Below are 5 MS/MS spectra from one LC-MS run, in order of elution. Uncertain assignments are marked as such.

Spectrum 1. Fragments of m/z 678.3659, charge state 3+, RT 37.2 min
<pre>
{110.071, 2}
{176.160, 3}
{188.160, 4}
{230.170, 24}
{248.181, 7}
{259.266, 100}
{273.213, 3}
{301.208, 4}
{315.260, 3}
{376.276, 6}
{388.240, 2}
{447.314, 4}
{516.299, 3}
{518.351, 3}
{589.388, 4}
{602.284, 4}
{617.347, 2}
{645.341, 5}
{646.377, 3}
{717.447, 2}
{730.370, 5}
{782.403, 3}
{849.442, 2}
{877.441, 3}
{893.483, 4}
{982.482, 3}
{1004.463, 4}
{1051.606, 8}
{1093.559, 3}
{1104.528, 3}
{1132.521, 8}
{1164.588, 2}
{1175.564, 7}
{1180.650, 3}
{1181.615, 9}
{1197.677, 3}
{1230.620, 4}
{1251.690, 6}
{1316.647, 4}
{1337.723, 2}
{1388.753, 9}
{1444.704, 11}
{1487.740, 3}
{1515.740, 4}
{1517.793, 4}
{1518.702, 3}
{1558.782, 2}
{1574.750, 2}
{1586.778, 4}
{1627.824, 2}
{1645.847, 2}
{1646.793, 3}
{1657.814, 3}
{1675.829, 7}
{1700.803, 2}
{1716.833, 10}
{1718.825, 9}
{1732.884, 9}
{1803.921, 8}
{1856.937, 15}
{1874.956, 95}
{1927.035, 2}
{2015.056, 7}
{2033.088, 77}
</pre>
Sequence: (+229.16)-ASQEHAEQAIQAAAK(+229.16) with a sodium ion in place of a proton (+21.982 Da); the site is not settled
Posterior probability: 0.90
Lower-ranked matches: none
Fragment ions:
<pre>
{110.071, 2} "imm H"
{176.160, 3} "unknown"
{188.160, 4} "unknown"
{230.170, 24} "intact tag"
{248.181, 7} "unknown"
{259.266, 100} "unknown"
{273.213, 3} "a1"
{301.208, 4} "b1"
{315.260, 3} "unknown"
{376.276, 6} "y1"
{388.240, 2} "b2"
{447.314, 4} "y2"
{516.299, 3} "b3"
{518.351, 3} "y3"
{589.388, 4} "y4"
{602.284, 4} "b9(2+)"
{617.347, 2} "y10-H2O(2+)"
{645.341, 5} "b4"
{646.377, 3} "unknown"
{717.447, 2} "y5"
{730.370, 5} "unknown"
{782.403, 3} "b5"
{849.442, 2} "unknown"
{877.441, 3} "unknown"
{893.483, 4} "unknown"
{982.482, 3} "unknown"
{1004.463, 4} "b7"
{1051.606, 8} "unknown"
{1093.559, 3} "unknown"
{1104.528, 3} "a8"
{1132.521, 8} "b8"
{1164.588, 2} "unknown"
{1175.564, 7} "unknown"
{1180.650, 3} "y9"
{1181.615, 9} "unknown"
{1197.677, 3} "unknown"
{1230.620, 4} "unknown"
{1251.690, 6} "y10"
{1316.647, 4} "b10"
{1337.723, 2} "unknown"
{1388.753, 9} "y11"
{1444.704, 11} "b11"
{1487.740, 3} "a12"
{1515.740, 4} "b12"
{1517.793, 4} "y12"
{1518.702, 3} "unknown"
{1558.782, 2} "a13"
{1574.750, 2} "unknown"
{1586.778, 4} "b13"
{1627.824, 2} "unknown"
{1645.847, 2} "y13"
{1646.793, 3} "unknown"
{1657.814, 3} "b14"
{1675.829, 7} "unknown"
{1700.803, 2} "unknown"
{1716.833, 10} "unknown"
{1718.825, 9} "unknown"
{1732.884, 9} "y14"
{1803.921, 8} "unknown"
{1856.937, 15} "unknown"
{1874.956, 95} "unknown"
{1927.035, 2} "unknown"
{2015.056, 7} "unknown"
{2033.088, 77} "precursor"
</pre>

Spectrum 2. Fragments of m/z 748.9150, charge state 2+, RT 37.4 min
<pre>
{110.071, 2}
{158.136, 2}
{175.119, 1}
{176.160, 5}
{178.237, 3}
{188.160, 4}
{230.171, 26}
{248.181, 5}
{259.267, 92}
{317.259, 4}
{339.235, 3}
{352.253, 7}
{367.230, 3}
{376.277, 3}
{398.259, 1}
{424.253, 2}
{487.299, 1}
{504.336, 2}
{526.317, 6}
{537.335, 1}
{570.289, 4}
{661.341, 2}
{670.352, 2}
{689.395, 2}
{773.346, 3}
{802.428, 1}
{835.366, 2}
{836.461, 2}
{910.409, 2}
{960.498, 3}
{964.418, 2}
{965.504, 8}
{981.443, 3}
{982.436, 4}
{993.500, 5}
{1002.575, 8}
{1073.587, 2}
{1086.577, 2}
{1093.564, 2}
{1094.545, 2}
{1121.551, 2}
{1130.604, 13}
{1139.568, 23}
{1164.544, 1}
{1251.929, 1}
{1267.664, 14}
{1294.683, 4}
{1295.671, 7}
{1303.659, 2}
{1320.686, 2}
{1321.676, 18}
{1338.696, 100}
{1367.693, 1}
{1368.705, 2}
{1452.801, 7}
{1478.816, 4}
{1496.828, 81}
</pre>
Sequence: (+229.16)-HGLGTFEQK(+229.16) with a sodium ion in place of a proton (+21.982 Da) (unlocalised)
Posterior probability: 0.40
Lower-ranked matches: something else, 0.60
Fragment ions:
<pre>
{110.071, 2} "imm H"
{158.136, 2} "unknown"
{175.119, 1} "unknown"
{176.160, 5} "unknown"
{178.237, 3} "unknown"
{188.160, 4} "unknown"
{230.171, 26} "intact tag"
{248.181, 5} "unknown"
{259.267, 92} "unknown"
{317.259, 4} "unknown"
{339.235, 3} "a1"
{352.253, 7} "unknown"
{367.230, 3} "b1"
{376.277, 3} "y1"
{398.259, 1} "unknown"
{424.253, 2} "b2"
{487.299, 1} "unknown"
{504.336, 2} "y2"
{526.317, 6} "unknown"
{537.335, 1} "b3"
{570.289, 4} "unknown"
{661.341, 2} "unknown"
{670.352, 2} "unknown"
{689.395, 2} "unknown"
{773.346, 3} "unknown"
{802.428, 1} "y4"
{835.366, 2} "unknown"
{836.461, 2} "unknown"
{910.409, 2} "unknown"
{960.498, 3} "y6"
{964.418, 2} "unknown"
{965.504, 8} "a7"
{981.443, 3} "unknown"
{982.436, 4} "unknown"
{993.500, 5} "b7"
{1002.575, 8} "unknown"
{1073.587, 2} "y7"
{1086.577, 2} "unknown"
{1093.564, 2} "a8"
{1094.545, 2} "unknown"
{1121.551, 2} "b8"
{1130.604, 13} "y8"
{1139.568, 23} "unknown"
{1164.544, 1} "unknown"
{1251.929, 1} "unknown"
{1267.664, 14} "unknown"
{1294.683, 4} "unknown"
{1295.671, 7} "unknown"
{1303.659, 2} "unknown"
{1320.686, 2} "unknown"
{1321.676, 18} "unknown"
{1338.696, 100} "unknown"
{1367.693, 1} "unknown"
{1368.705, 2} "unknown"
{1452.801, 7} "unknown"
{1478.816, 4} "unknown"
{1496.828, 81} "precursor"
</pre>

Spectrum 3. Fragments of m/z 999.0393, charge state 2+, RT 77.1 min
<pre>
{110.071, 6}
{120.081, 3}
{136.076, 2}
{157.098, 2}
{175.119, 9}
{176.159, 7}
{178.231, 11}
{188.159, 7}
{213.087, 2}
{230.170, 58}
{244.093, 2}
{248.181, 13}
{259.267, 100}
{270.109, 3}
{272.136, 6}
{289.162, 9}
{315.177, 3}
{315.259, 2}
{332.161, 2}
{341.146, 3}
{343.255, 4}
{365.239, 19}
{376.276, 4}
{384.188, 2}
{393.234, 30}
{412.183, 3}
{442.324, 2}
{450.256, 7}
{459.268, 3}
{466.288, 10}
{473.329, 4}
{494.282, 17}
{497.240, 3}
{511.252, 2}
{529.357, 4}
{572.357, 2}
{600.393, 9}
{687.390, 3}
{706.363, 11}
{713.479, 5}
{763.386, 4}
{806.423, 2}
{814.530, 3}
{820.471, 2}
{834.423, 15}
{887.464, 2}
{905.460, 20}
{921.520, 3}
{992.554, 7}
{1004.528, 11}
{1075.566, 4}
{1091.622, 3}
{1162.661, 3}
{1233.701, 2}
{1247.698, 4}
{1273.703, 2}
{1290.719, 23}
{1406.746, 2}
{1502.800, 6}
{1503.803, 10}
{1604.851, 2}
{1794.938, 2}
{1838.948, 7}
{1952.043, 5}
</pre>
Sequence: (+229.16)-YTPN(+0.98)GAAVATFTLAVNR at M+1
Posterior probability: 0.90
Lower-ranked matches: none
Calculated mass: 1995.0628 Da; Order not shown by the fragments: P3-N4, F11-T12, A14-V15
Fragment ions:
<pre>
{110.071, 6} "unknown"
{120.081, 3} "imm F"
{136.076, 2} "imm Y"
{157.098, 2} "unknown"
{175.119, 9} "y1"
{176.159, 7} "unknown"
{178.231, 11} "unknown"
{188.159, 7} "unknown"
{213.087, 2} "internal PN(+0.98)"
{230.170, 58} "intact tag"
{244.093, 2} "internal N(+0.98)GA"
{248.181, 13} "unknown"
{259.267, 100} "unknown"
{270.109, 3} "internal PN(+0.98)G"
{272.136, 6} "y2-NH3"
{289.162, 9} "y2"
{315.177, 3} "unknown"
{315.259, 2} "unknown"
{332.161, 2} "unknown"
{341.146, 3} "internal PN(+0.98)GA"
{343.255, 4} "unknown"
{365.239, 19} "a1"
{376.276, 4} "unknown"
{384.188, 2} "unknown"
{393.234, 30} "b1"
{412.183, 3} "internal PN(+0.98)GAA"
{442.324, 2} "unknown"
{450.256, 7} "unknown"
{459.268, 3} "y4"
{466.288, 10} "a2"
{473.329, 4} "unknown"
{494.282, 17} "b2"
{497.240, 3} "unknown"
{511.252, 2} "internal PN(+0.98)GAAV"
{529.357, 4} "unknown"
{572.357, 2} "y5"
{600.393, 9} "unknown"
{687.390, 3} "unknown"
{706.363, 11} "b4"
{713.479, 5} "unknown"
{763.386, 4} "b5"
{806.423, 2} "a6"
{814.530, 3} "unknown"
{820.471, 2} "y7"
{834.423, 15} "b6"
{887.464, 2} "unknown"
{905.460, 20} "b7"
{921.520, 3} "y8"
{992.554, 7} "y9"
{1004.528, 11} "b8"
{1075.566, 4} "b9"
{1091.622, 3} "y10"
{1162.661, 3} "y11"
{1233.701, 2} "y12"
{1247.698, 4} "unknown"
{1273.703, 2} "y13-NH3"
{1290.719, 23} "y13"
{1406.746, 2} "unknown"
{1502.800, 6} "y15"
{1503.803, 10} "y15 iso1"
{1604.851, 2} "unknown"
{1794.938, 2} "unknown"
{1838.948, 7} "unknown"
{1952.043, 5} "unknown"
</pre>

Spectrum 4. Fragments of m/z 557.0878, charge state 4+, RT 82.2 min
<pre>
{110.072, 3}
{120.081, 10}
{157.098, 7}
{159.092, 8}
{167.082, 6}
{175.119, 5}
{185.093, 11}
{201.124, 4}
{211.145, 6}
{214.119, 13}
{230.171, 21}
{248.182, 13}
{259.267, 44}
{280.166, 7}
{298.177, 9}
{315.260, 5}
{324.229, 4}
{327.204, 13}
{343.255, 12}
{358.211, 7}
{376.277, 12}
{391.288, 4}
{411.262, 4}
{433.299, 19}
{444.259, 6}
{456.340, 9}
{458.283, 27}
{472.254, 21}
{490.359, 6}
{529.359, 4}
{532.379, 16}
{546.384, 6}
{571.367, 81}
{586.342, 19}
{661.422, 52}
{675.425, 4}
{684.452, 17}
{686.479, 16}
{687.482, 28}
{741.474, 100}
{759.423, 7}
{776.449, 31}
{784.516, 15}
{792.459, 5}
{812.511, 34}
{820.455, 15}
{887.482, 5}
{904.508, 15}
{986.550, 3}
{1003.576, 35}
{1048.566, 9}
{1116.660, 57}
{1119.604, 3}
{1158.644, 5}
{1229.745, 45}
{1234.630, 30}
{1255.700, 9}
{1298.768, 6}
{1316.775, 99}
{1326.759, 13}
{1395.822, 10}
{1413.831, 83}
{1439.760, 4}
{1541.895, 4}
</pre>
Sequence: (+229.16)-LLDLGAPSIIVQN(+0.98)EK(+229.16)R
Posterior probability: 0.99
Lower-ranked matches: none
Calculated mass: 2224.3197 Da; Order not shown by the fragments: none
Fragment ions:
<pre>
{110.072, 3} "unknown"
{120.081, 10} "unknown"
{157.098, 7} "internal PS-CO"
{159.092, 8} "unknown"
{167.082, 6} "internal PS-H2O"
{175.119, 5} "y1"
{185.093, 11} "internal PS"
{201.124, 4} "internal SI"
{211.145, 6} "unknown"
{214.119, 13} "unknown"
{230.171, 21} "intact tag"
{248.182, 13} "unknown"
{259.267, 44} "unknown"
{280.166, 7} "internal PSI-H2O"
{298.177, 9} "internal PSI"
{315.260, 5} "a1"
{324.229, 4} "unknown"
{327.204, 13} "unknown"
{343.255, 12} "b1"
{358.211, 7} "unknown"
{376.277, 12} "unknown"
{391.288, 4} "unknown"
{411.262, 4} "internal PSII"
{433.299, 19} "unknown"
{444.259, 6} "unknown"
{456.340, 9} "b2"
{458.283, 27} "unknown"
{472.254, 21} "unknown"
{490.359, 6} "unknown"
{529.359, 4} "unknown"
{532.379, 16} "y2"
{546.384, 6} "unknown"
{571.367, 81} "b3"
{586.342, 19} "unknown"
{661.422, 52} "y3"
{675.425, 4} "unknown"
{684.452, 17} "b4"
{686.479, 16} "unknown"
{687.482, 28} "unknown"
{741.474, 100} "b5"
{759.423, 7} "y4-NH3"
{776.449, 31} "y4"
{784.516, 15} "a6"
{792.459, 5} "unknown"
{812.511, 34} "b6"
{820.455, 15} "unknown"
{887.482, 5} "y5-NH3"
{904.508, 15} "y5"
{986.550, 3} "y6-NH3"
{1003.576, 35} "y6"
{1048.566, 9} "unknown"
{1116.660, 57} "y7"
{1119.604, 3} "unknown"
{1158.644, 5} "unknown"
{1229.745, 45} "y8"
{1234.630, 30} "unknown"
{1255.700, 9} "unknown"
{1298.768, 6} "y9-H2O"
{1316.775, 99} "y9"
{1326.759, 13} "unknown"
{1395.822, 10} "y10-H2O"
{1413.831, 83} "y10"
{1439.760, 4} "unknown"
{1541.895, 4} "y12"
</pre>

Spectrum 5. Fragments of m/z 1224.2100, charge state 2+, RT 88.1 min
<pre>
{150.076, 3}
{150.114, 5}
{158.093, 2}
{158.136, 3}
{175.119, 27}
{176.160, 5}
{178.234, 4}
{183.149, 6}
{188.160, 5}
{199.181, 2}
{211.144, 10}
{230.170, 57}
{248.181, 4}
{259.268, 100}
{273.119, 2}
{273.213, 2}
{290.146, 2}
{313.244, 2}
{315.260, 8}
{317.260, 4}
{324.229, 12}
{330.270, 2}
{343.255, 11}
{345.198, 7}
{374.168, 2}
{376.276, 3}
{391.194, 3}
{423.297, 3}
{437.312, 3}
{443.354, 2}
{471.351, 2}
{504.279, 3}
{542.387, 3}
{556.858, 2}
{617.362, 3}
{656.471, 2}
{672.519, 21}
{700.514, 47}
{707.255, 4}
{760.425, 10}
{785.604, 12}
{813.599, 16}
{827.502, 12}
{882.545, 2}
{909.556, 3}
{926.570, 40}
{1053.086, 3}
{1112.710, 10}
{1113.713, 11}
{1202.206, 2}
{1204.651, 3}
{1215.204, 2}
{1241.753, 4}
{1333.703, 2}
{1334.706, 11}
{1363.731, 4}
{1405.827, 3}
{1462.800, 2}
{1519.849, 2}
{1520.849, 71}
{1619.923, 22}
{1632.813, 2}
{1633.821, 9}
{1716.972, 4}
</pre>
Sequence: (+229.16)-LK(+229.16)LPSDEYDVPLLITDR at M+2
Posterior probability: 0.99
Lower-ranked matches: none
Calculated mass: 2444.3932 Da; Order not shown by the fragments: P4-D6, Y8-D9, P11-L12
Fragment ions:
<pre>
{150.076, 3} "unknown"
{150.114, 5} "unknown"
{158.093, 2} "y1-NH3"
{158.136, 3} "unknown"
{175.119, 27} "y1"
{176.160, 5} "unknown"
{178.234, 4} "unknown"
{183.149, 6} "unknown"
{188.160, 5} "unknown"
{199.181, 2} "unknown"
{211.144, 10} "unknown"
{230.170, 57} "intact tag"
{248.181, 4} "unknown"
{259.268, 100} "unknown"
{273.119, 2} "y2-NH3"
{273.213, 2} "unknown"
{290.146, 2} "y2"
{313.244, 2} "unknown"
{315.260, 8} "a1"
{317.260, 4} "unknown"
{324.229, 12} "internal PLL"
{330.270, 2} "unknown"
{343.255, 11} "b1"
{345.198, 7} "unknown"
{374.168, 2} "y3-NH3"
{376.276, 3} "unknown"
{391.194, 3} "y3"
{423.297, 3} "internal VPLL"
{437.312, 3} "internal PLLI"
{443.354, 2} "unknown"
{471.351, 2} "unknown"
{504.279, 3} "y4"
{542.387, 3} "unknown"
{556.858, 2} "unknown"
{617.362, 3} "y5"
{656.471, 2} "unknown"
{672.519, 21} "a2"
{700.514, 47} "b2"
{707.255, 4} "internal PSDEYD"
{760.425, 10} "b9(2+)"
{785.604, 12} "a3"
{813.599, 16} "b3"
{827.502, 12} "y7"
{882.545, 2} "unknown"
{909.556, 3} "unknown"
{926.570, 40} "y8"
{1053.086, 3} "unknown"
{1112.710, 10} "b6"
{1113.713, 11} "b6 iso1"
{1202.206, 2} "unknown"
{1204.651, 3} "y10"
{1215.204, 2} "unknown"
{1241.753, 4} "b7"
{1333.703, 2} "y11"
{1334.706, 11} "y11 iso1"
{1363.731, 4} "unknown"
{1405.827, 3} "unknown"
{1462.800, 2} "unknown"
{1519.849, 2} "b9"
{1520.849, 71} "b9 iso1"
{1619.923, 22} "unknown"
{1632.813, 2} "y14"
{1633.821, 9} "y14 iso1"
{1716.972, 4} "unknown"
</pre>

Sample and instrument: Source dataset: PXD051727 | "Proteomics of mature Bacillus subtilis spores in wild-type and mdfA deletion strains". The sample originates from Bacillus subtilis PY79. Spores lysed in 8 M urea, reduced with TCEP, alkylated with chloroacetamide, digested with LysC and trypsin, C18 desalted, TMT10plex labelled, high-pH reversed-phase fractionated into 8 fractions; nano-UPLC C18 with Orbitrap Fusion Lumos HCD data-dependent acquisition. Conditions of this sample: strain: PY79; material: mature spores; extract: high pH reversed-phase peptide fraction; fraction: 5. Proteins were subjected to digestion with trypsin.